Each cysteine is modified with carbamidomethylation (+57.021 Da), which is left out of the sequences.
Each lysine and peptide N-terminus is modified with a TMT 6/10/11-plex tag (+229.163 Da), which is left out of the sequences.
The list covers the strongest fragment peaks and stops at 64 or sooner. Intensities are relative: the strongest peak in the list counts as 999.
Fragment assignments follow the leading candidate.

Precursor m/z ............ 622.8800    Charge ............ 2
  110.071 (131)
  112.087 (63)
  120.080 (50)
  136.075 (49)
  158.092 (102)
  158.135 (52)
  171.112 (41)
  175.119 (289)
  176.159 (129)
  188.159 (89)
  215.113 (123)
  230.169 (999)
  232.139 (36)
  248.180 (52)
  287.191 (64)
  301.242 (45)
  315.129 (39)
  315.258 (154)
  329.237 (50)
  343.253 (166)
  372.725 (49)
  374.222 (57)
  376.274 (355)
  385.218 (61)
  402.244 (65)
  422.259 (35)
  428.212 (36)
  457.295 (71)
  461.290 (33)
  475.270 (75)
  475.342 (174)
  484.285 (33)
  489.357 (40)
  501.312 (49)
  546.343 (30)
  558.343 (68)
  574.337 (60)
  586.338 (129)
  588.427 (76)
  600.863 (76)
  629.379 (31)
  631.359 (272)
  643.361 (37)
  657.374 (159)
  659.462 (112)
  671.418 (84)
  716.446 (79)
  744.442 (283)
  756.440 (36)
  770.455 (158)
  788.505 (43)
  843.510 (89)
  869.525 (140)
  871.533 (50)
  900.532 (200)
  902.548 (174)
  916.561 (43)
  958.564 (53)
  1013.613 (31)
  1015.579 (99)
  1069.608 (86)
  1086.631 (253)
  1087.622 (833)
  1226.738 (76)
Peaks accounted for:
cleaved tag	230.169
y1	175.119
b6	744.442
b5	631.359
b8	900.532
y2-NH3	215.113
y1-NH3	158.092
b7	843.510
y7	671.418
a6	716.446
b3	475.270
y4	402.244
b1	287.191
immonium R-NH3	112.087
y4-NH3	385.218
b4	574.337
b2	374.222
y10	958.564
y9	871.533
y5	501.312
y2	232.139
y5-NH3	484.285
b9	1013.613
a4	546.343
Peptide: GSTVGIVGLGR - 99%
Modifications: only the fixed ones
Calculated mass: 1243.7451 Da
Matched intensity: 42%
Backbone bonds with an ion: 10 of 10
Protein's organism: Nematostella vectensis
Order not fixed by the main ion series: none

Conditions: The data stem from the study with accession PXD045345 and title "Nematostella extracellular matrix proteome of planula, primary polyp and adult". Sample from Nematostella vectensis. The peptides result from digestion with trypsin. Source instrument: Q Exactive.